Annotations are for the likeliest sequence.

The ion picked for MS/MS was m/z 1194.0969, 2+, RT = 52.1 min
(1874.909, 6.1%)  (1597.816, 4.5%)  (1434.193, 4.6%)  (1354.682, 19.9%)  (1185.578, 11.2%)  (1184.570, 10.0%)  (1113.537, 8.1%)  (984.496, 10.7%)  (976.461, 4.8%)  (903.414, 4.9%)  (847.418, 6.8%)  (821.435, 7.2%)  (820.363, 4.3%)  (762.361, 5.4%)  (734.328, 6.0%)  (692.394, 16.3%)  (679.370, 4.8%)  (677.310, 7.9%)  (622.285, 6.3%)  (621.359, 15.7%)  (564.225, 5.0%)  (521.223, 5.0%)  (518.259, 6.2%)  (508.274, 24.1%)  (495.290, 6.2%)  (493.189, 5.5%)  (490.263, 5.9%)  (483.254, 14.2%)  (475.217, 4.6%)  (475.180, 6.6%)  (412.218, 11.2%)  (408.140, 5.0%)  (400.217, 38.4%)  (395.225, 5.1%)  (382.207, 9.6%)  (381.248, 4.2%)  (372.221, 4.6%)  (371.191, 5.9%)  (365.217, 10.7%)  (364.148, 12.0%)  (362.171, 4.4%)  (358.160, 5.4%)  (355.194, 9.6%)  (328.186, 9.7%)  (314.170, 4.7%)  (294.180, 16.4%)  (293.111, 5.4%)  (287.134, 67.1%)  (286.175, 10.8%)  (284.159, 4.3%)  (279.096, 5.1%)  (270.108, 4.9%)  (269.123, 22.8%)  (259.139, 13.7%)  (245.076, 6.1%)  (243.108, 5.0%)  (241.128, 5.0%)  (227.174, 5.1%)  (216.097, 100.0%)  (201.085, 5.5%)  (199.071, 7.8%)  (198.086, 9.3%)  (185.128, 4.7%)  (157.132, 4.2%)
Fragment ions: 157.132 internal AI-CO, 185.128 internal AI, 198.086 b2-H2O+, 199.071 b2-NH3+, 201.085 internal AE, 216.097 b2+, 227.174 internal IL, 245.076 internal DE, 259.139 a3+, 269.123 b3-H2O+, 270.108 b3-NH3+, 279.096 internal YD, 286.175 internal TAI, 287.134 b3+, 293.111 internal EY, 294.180 y2+, 314.170 internal LAE, 328.186 internal AIE(+14.02), 358.160 internal DEL, 362.171 internal E(+14.02)AF, 364.148 internal AEY, 365.217 y3+, 371.191 internal GLAE, 372.221 a4+, 382.207 b4-H2O+, 400.217 b4+, 408.140 internal YDE, 490.263 y4-H2O+, 493.189 internal AEYE, 495.290 b5-H2O+, 508.274 y4+, 521.223 internal LYDE, 621.359 y5+, 692.394 y6+, 821.435 y7+, 847.418 y15-H2O++, 984.496 y8+, 1113.537 y9+, 1184.570 y10+, 1185.578 parent-NH3++, 1354.682 y12+, 1874.909 y16+
Best candidate: NTAILYDELGLAEYEAIE(+14.02)AFK
Estimated probability: 90%
Mods: methylation on E18
Formula: C110H167N23O36
Cleavages seen: 14 of 20
Order taken from the database: N1-T2, Y6-L9, G10-L11, F20-K21

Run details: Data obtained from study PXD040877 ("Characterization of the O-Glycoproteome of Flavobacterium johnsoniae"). The sample analysed here came from Flavobacterium johnsoniae UW101. Experimental condition: strain: UW101; material: soluble fraction; extract: SDS-PAGE gel bands, trypsin digest. Proteins were digested with trypsin. Instrument | Orbitrap Fusion Lumos.